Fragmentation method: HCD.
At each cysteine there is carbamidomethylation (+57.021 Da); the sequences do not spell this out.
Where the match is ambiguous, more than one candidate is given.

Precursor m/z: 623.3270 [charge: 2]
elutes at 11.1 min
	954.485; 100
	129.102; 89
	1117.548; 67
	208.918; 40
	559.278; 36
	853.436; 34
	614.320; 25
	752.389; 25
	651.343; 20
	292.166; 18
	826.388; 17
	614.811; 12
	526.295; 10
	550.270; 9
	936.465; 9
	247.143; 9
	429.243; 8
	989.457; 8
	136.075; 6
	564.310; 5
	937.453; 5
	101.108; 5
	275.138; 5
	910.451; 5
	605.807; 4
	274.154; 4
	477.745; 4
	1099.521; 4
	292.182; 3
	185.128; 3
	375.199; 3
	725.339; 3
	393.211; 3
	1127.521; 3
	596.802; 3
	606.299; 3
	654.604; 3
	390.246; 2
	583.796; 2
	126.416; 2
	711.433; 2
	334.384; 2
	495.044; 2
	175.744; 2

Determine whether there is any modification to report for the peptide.
No, none.

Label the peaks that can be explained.
101.108  a1
129.102  y1-H2O
136.075  Imm-Y
274.154  b2-H2O
275.138  b2-NH3
292.166  b2
375.199  b3-H2O
390.246  y3
393.211  b3
477.745  y9 2+
550.270  b10 2+
559.278  y10 2+
564.310  y5
614.320  precursor-H2O 2+
614.811  precursor-NH3 2+
651.343  y6
752.389  y7
853.436  y8
936.465  y9-H2O
937.453  y9-NH3
954.485  y9
1117.548  y10

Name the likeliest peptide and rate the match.
KYTTTSSSSRK, probability 0.99

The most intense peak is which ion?
m/z 954.485 corresponds to y9, i.e. the last 9 residues (TTTSSSSRK), charge 1+.

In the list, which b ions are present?
b2, b3 and b10.